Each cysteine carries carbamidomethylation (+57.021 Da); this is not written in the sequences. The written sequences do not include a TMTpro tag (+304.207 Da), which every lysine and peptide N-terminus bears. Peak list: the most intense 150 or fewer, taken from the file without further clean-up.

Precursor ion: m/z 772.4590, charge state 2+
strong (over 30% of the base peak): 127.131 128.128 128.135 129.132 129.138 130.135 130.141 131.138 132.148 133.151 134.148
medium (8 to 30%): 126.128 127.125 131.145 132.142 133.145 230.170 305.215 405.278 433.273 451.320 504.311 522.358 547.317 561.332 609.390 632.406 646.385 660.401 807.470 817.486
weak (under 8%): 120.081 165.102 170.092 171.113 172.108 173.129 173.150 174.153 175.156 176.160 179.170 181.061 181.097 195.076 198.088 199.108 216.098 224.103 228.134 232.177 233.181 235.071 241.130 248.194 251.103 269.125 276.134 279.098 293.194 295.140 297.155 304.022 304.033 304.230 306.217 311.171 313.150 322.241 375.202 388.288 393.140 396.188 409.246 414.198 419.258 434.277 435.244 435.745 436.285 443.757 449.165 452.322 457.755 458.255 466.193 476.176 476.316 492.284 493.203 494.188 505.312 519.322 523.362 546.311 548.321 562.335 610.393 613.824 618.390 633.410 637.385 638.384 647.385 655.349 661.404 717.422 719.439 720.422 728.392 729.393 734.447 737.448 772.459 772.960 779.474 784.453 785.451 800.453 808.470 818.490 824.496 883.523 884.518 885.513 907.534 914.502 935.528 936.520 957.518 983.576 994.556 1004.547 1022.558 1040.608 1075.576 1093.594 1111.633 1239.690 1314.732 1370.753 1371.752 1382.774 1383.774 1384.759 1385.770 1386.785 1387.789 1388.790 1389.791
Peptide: QAGVFQSAK
Estimated probability: 99%
Formula: C57[13C]14H116N14[15N]4O19; Calculated monoisotopic mass: 1542.9015 Da; Error: +1.2 ppm; Backbone bonds with an ion: 8 of 8; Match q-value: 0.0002; Species: Rattus norvegicus; Observed mass: 1542.903 Da; Order not fixed by the main ion series: none
Identified fragments:
reporter ion 129.132
reporter ion 128.135
reporter ion 128.128
reporter ion 127.131
reporter ion 129.138
reporter ion 130.141
reporter ion 131.138
reporter ion 130.135
reporter ion 132.148
reporter ion 134.148
reporter ion 133.151
reporter ion 126.128
b(1) 433.273
reporter ion 133.145
reporter ion 132.142
b(3) 561.332
reporter ion 127.125
reporter ion 131.145
y(1) 451.320
b(4) 660.401
y(2) 522.358
whole tag 305.215
y(3) 609.390
y(8)-H2O++ 547.317
a(4) 632.406
b(2) 504.311
a(1) 405.278
b(5) 807.470
y(5) 884.518
b(6) 935.528
immonium F 120.081
y(4) 737.448
parent++ 772.459
a(2) 476.316
b(7) 1022.558
y(7) 1040.608
internal FQ 276.134
a(5) 779.474
y(4)-NH3 720.422
internal QS 216.098
internal AGV 228.134
b(4) 13C 661.404
y(4)-H2O 719.439
internal QS-H2O 198.088
y(2) 13C 523.362
a(4) 13C 633.410
b(3) 13C 562.335
b(1) 13C 434.277
y(3) 13C 610.393
a(6) 907.534
parent++ 13C 772.960
b(7)-H2O 1004.547
b(5) 13C 808.470
b(8) 1093.594
whole tag 13C 306.217
b(2) 13C 505.312
internal VFQ 375.202
y(1) 13C 452.322

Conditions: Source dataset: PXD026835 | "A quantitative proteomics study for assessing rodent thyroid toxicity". Source species: Rattus norvegicus. Proteins were cut into peptides with trypsin. Which instrument and fragmentation? Q Exactive HF and HCD.